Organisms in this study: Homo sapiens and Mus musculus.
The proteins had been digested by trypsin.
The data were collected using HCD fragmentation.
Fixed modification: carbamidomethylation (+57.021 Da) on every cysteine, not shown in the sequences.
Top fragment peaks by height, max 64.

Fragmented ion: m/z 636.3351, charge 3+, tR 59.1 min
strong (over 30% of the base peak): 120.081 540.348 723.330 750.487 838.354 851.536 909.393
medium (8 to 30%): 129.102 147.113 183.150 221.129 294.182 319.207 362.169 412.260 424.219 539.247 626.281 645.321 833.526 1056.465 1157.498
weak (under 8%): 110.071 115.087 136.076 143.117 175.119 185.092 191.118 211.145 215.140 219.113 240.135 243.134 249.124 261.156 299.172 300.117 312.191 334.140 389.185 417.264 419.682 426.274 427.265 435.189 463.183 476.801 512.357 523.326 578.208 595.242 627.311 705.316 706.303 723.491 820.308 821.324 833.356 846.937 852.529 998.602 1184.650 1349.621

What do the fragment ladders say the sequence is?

Taking the precursor at m/z 636.3351 with its charge of 3+, we get a neutral mass of 1905.983 Da.

In the y series, reading runs from the C-terminus and begins at water plus a proton (19.018):
y1 147.113: +128.095 = K
y2 261.156: +114.043 = N
y3 424.219: +163.063 = Y
y4 539.247: +115.028 = D
y5 626.281: +87.034 = S
y6 723.330: +97.049 = P
y7 838.354: +115.024 = D
y8 909.393: +71.039 = A
y9 1056.465: +147.072 = F
y10 1157.498: +101.033 = T
Between the last y ion and the whole peptide (MH+): 749.49 = an unassigned stretch

b series (read from the N-terminus; start 1.007, a proton):
b? 427.265: +426.258 = an unassigned stretch
b? 540.348: +113.083 = L/I
b? 750.487: +210.139 = possibly L/I + P (order not shown)
b? 851.536: +101.049 = T
b? 998.602: +147.066 = F
b? 1184.650: +186.048 = possibly A + D, or E + G (order not shown)

That gives <426.258>L<210.139>TFADPSDYNK; these steps do not settle the rest. L is written for L/I.

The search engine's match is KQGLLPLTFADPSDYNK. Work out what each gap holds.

426.258 = KQGL (calculated 426.259)
210.139 = PL (calculated 210.137)
The peptide's calculated mass is 1905.984 Da.

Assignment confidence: 0.99
Interpreted peaks: 120.081 (b(2)-H2O++), 129.102 (y(1)-H2O), 136.076 (Imm-Y), 147.113 (y(1)), 183.150 (int. LP-CO), 185.092 (int. PS), 191.118 (int. FA-CO), 211.145 (int. LP), 215.140 (int. LT), 219.113 (int. FA), 221.129 (int. TF-CO), 240.135 (b(2)-NH3), 249.124 (int. TF), 261.156 (y(2)), 294.182 (int. PLT-H2O), 299.172 (int. QGL), 300.117 (int. DPS), 312.191 (int. PLT), 319.207 (b(6)++), 334.140 (int. FAD), 362.169 (y(6)++), 417.264 (b(8)-H2O++), 419.682 (y(7)++), 424.219 (y(3)), 426.274 (b(8)++), 427.265 (b(4)), 435.189 (int. TFAD), 463.183 (int. PSDY), 512.357 (a(5)), 523.326 (b(5)-NH3), 539.247 (y(4)), 540.348 (b(5)), 626.281 (y(5)), 645.321 (int. PLTFAD), 705.316 (y(6)-H2O), 706.303 (y(6)-NH3), 723.330 (y(6)), 750.487 (b(7)), 821.324 (y(7)-NH3), 833.526 (b(8)-H2O), 838.354 (y(7)), 851.536 (b(8)), 909.393 (y(8)), 998.602 (b(9)), 1056.465 (y(9)), 1157.498 (y(10)), 1184.650 (b(11)), 1349.621 (y(12)-H2O)